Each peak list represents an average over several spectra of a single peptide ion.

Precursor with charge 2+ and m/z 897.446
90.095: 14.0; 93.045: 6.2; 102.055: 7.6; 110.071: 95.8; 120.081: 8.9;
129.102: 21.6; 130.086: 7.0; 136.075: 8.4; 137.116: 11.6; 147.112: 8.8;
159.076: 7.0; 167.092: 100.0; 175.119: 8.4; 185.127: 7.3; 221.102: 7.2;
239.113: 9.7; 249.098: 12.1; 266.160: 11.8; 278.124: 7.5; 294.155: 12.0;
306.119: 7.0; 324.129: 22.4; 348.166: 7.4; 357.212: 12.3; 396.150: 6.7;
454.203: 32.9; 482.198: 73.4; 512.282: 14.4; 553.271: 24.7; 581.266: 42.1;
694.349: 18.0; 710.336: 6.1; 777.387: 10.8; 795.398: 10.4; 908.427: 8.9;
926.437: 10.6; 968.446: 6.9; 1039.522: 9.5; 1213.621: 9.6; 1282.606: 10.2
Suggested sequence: SAEH[Carbamidomethyl]VLTMLNEHEVK (0.85) / SAE[Carbamidomethyl]HVLTMLNEHEVK (0.15)
Molecular formula: C76H124N22O26S; Matched intensity: 70%; Source protein: Glutamine synthetase (glnA, P0A9C5); Taxon: Escherichia coli
Marked peaks (first sequence):
90.095: 14.0 <?>; 93.045: 6.2 <?>; 102.055: 7.6 <imm(E)>; 110.071: 95.8 <imm(H)>; 120.081: 8.9 <?>;
129.102: 21.6 <y1-18>; 130.086: 7.0 <y1-17>; 136.075: 8.4 <?>; 137.116: 11.6 <?>; 147.112: 8.8 <y1>;
159.076: 7.0 <b2>; 167.092: 100.0 <?>; 175.119: 8.4 <?>; 185.127: 7.3 <?>; 221.102: 7.2 <?>;
239.113: 9.7 <?>; 249.098: 12.1 <?>; 266.160: 11.8 <internal H[Carbamidomethyl]V-28>; 278.124: 7.5 <?>; 294.155: 12.0 <internal H[Carbamidomethyl]V>;
306.119: 7.0 <internal EH[Carbamidomethyl]-18>; 324.129: 22.4 <internal EH[Carbamidomethyl]>; 348.166: 7.4 <?>; 357.212: 12.3 <y3-18>; 396.150: 6.7 <internal EHE>;
454.203: 32.9 <a4>; 482.198: 73.4 <b4>; 512.282: 14.4 <y4>; 553.271: 24.7 <a5>; 581.266: 42.1 <b5>;
694.349: 18.0 <b6>; 710.336: 6.1 <b12(2+)>; 777.387: 10.8 <b7-18>; 795.398: 10.4 <b7>; 908.427: 8.9 <b8-18>;
926.437: 10.6 <b8>; 968.446: 6.9 <?>; 1039.522: 9.5 <b9>; 1213.621: 9.6 <y10>; 1282.606: 10.2 <b11>

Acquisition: Organism of origin: Escherichia coli. Fragmentation by HCD.